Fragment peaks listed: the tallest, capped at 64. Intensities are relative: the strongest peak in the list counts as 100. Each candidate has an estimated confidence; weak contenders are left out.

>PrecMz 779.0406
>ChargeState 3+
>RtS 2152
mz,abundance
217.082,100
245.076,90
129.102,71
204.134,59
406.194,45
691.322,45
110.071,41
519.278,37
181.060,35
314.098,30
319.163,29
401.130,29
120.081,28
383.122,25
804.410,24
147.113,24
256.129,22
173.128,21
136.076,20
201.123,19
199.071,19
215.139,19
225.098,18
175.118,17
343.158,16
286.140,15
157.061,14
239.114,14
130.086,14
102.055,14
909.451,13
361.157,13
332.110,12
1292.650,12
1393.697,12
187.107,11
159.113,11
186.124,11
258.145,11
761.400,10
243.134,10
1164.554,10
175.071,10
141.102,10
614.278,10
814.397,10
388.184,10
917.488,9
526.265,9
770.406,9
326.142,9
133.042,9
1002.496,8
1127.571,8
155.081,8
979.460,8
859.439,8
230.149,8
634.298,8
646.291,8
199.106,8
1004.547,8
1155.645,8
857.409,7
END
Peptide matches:
1. DESSVSISHTKC[Carbamidomethyl]SLLGDISDGK, 99%
PTMs: carbamidomethylation on C12 | Chemical formula: C95H159N27O39S | Calculated mass: 2334.1009 Da | Error: -0.4 ppm | Share of listed intensity explained: 71% | Precursor neutral mass: 2334.100 Da
Assignments:
147.113 → y1 +K
204.134 → y2 +G
319.163 → y3 +D
406.194 → y4 +S
519.278 → y5 +I
634.298 → y6 +D
691.322 → y7 +G
804.410 → y8 +L
917.488 → y9 +L
1164.554 → y11 +C[Carbamidomethyl]S
1292.650 → y12 +K
1393.697 → y13 +T
909.451 → y17++
1002.496 → y19++ +SV
245.076 → b2 +DE
332.110 → b3 +S
129.102 → y1-H2O
130.086 → y1-NH3
186.124 → y2-H2O
187.107 → y2-NH3
388.184 → y4-H2O
314.098 → b3-H2O
401.130 → b4-H2O
814.397 → b15-NH3++
217.082 → a2
157.061 → int(SS-H2O)
173.128 → int(SI-CO)
175.071 → int(SS)
201.123 → int(SI)
225.098 → int(SH)
230.149 → int(TK)
239.114 → int(HT)
286.140 → int(LGD)
326.142 → int(SHT)
102.055 → E immonium
110.071 → H immonium
133.042 → C(cam) immonium

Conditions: Recorded for this sample: run type: standard. Ions fragmented via HCD. These are synthetic peptides, not a digest.